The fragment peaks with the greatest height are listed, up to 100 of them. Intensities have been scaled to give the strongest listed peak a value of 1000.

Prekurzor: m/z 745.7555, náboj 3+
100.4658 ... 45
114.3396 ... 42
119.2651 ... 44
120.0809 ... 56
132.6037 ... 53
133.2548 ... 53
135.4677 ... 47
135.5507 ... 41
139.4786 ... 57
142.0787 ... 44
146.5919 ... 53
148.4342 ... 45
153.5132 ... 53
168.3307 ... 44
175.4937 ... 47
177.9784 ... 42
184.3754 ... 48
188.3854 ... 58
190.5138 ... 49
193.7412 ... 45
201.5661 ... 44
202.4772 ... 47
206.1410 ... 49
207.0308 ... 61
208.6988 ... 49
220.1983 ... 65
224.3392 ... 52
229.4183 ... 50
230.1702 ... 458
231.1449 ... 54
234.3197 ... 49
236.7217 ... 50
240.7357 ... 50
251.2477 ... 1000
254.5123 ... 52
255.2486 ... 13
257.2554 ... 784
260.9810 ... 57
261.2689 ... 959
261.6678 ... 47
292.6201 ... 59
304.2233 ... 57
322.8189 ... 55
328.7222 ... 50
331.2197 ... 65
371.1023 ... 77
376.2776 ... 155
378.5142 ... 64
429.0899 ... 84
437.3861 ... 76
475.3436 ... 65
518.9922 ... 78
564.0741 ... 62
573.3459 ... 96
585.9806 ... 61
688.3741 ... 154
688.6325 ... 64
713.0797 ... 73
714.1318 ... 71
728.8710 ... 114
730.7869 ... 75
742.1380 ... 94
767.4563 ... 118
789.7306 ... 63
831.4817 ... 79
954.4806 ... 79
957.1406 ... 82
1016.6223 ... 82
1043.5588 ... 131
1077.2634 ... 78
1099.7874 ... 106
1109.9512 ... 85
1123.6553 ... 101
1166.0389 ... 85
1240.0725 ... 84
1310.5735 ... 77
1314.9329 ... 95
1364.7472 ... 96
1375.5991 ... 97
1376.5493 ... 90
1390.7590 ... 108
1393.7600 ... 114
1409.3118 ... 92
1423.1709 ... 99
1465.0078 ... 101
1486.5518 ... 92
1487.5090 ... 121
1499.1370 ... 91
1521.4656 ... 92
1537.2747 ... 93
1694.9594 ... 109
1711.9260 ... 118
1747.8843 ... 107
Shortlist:
  [TMT6plex]-TLEDK[TMT6plex]FFEYEVK[TMT6plex], fairly high
Formula: C97[13C]12H166N17[15N]3O29 | Calculated monoisotopic mass: 2234.2443 Da | Share of listed intensity explained: 13% | Cleavages seen: 7 of 11 | Protein: V-type proton ATPase subunit (MGAL_10B042945, A0A8B6G7D2) | Location: 289-300 | Organism: Mytilus galloprovincialis
Fragment annotation:
376.2776	y1
475.3436	y2
767.4563	y4
1043.5588	y6
331.2197	b1
573.3459	b3
688.3741	b4
120.0809	Imm-F
230.1702	intact tag

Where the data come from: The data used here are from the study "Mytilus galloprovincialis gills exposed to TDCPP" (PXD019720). Source species: Mytilus galloprovincialis. Mediterranean mussels were exposed for 7 and 28 days to seawater (control), an acetone solvent control, or 10 µg/L of the flame retardant TDCPP, and their gill proteomes were compared. Gill protein pools from the six treatments were labelled with TMT 6-plex, with one pool per treatment in each of three multiplexed experiments. Each experiment was split into eight high-pH reversed-phase fractions. Sample details: run type: fraction series; material: gills; mixed conditions: control, solvent control (acetone) and TDCPP 10 µg/L at 7 and 28 days; extract: high pH reversed-phase peptide fraction; fraction: fraction 5. The proteins were cleaved with trypsin. The experiment used LTQ Orbitrap Elite as its mass spectrometer.